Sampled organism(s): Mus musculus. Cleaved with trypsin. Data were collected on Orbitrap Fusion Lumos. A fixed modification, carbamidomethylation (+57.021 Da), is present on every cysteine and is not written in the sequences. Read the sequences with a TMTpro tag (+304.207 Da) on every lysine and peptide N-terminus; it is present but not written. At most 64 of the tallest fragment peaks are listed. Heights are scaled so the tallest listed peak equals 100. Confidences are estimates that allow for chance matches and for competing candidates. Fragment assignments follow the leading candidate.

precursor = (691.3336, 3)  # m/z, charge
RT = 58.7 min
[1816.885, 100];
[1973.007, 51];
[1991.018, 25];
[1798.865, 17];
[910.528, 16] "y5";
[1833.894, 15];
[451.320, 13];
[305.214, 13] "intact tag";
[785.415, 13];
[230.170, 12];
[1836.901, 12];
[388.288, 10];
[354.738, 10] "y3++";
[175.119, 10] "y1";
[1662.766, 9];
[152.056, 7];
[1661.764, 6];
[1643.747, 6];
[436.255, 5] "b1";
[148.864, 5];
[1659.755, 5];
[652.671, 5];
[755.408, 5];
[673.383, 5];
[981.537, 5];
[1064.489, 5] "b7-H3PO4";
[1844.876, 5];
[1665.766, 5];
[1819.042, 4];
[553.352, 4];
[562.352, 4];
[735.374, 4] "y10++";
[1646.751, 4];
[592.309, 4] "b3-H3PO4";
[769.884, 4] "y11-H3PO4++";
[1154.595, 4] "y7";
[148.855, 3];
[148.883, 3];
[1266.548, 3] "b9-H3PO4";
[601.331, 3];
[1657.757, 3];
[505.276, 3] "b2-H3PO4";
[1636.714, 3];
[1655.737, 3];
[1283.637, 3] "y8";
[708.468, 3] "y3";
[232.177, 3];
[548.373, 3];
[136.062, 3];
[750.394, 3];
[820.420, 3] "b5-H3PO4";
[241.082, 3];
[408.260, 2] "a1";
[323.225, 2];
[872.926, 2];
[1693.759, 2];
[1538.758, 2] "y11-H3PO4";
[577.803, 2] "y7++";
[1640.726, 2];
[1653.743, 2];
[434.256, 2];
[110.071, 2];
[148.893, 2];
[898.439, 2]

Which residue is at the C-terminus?
Arginine, R.

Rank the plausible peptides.
MS[Phospho]SVEEDSDTKR
Confidence: high
Also possible: none

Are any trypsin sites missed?
1 missed, following K11.

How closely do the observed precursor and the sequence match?
The calculated value is m/z 691.3336, and the resulting error is 0.0 ppm.

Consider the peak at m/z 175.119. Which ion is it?
Identity of m/z 175.119: y1 - the last residue (R), charge 1+.

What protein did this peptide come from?
Scaffold attachment factor B1 (Safb, D3YXK2), residues 404 to 415.